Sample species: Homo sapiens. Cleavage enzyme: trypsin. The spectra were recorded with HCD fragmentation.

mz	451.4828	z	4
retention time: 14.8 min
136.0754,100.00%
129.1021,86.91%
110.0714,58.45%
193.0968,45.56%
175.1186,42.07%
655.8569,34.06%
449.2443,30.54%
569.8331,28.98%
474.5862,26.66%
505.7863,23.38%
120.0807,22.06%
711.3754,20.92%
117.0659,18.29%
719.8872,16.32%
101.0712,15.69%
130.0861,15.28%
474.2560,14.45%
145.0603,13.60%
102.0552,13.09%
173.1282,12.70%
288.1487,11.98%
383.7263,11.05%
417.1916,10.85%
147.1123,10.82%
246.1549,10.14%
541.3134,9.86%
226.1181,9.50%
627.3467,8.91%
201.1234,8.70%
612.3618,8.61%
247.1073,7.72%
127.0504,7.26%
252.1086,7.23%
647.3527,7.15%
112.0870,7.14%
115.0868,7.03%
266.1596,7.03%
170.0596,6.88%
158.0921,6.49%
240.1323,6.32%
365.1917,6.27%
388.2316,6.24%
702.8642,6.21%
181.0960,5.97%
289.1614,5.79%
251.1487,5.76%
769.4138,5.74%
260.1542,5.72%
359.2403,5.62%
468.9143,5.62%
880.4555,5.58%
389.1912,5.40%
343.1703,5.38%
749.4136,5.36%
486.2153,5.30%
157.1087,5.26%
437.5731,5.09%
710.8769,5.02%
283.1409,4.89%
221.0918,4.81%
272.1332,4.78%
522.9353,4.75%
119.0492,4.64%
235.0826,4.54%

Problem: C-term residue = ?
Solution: Arginine, written R.

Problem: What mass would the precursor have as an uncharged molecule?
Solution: (m/z − 1.00728) × 4 = 1801.902 Da.

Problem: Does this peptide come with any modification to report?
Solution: No modifications to list.

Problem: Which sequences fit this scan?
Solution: GSGYQGDKIMHAINRR - very high

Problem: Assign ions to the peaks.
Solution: imm(Q) = 101.0712 | imm(H) = 110.0714 | imm(R-NH3) = 112.0870 | a2 = 117.0659 | b2-H2O = 127.0504 | imm(Y) = 136.0754 | b2 = 145.0603 | y1-H2O = 157.1087 | y1-NH3 = 158.0921 | y1 = 175.1186 | int GY-CO = 193.0968 | int GY = 221.0918 | y6^2 = 383.7263 | y11^3 = 437.5731 | y7^2 = 449.2443 | y8^2 = 505.7863 | y4-NH3 = 541.3134 | y9^2 = 569.8331 | y5-NH3 = 612.3618 | y10^2 = 627.3467 | y11^2 = 655.8569 | y12-H2O^2 = 710.8769 | y12-NH3^2 = 711.3754 | y12^2 = 719.8872 | y6-NH3 = 749.4136 | y7-NH3 = 880.4555

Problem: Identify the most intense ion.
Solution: Peak at m/z 136.0754, assigned imm(Y): the immonium ion of tyrosine.